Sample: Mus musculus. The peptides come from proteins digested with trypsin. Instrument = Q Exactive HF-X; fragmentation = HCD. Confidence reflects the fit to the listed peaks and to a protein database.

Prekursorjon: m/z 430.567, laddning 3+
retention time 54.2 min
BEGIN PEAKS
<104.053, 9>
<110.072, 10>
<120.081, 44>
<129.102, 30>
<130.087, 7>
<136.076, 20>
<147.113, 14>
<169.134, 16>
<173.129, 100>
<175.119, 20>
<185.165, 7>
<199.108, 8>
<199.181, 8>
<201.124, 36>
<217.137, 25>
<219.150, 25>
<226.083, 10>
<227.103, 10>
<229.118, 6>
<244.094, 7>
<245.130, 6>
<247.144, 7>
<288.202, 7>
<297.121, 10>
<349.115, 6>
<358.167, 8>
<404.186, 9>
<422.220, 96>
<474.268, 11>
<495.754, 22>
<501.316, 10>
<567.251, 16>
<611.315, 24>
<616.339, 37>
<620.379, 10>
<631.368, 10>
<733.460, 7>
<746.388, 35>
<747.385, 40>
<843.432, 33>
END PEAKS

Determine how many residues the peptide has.
Length: 11 residues.

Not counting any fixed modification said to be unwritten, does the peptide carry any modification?
No, none.

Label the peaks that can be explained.
* 147.113 = y1 +K
* 843.432 = y7
* 422.220 = y7²⁺
* 495.754 = y8²⁺ +F
* 201.124 = b2 +SL
* 129.102 = y1-H2O
* 130.087 = y1-NH3
* 173.129 = a2
* 199.108 = internal-PE-CO
* 219.150 = internal-VF-CO
* 226.083 = internal-EN-H2O
* 227.103 = internal-PE
* 244.094 = internal-EN
* 245.130 = internal-FP
* 247.144 = internal-VF
* 120.081 = Imm-F

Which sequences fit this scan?
SLVFPEAENRK
Probability: 99%
Alternative assignments: n/a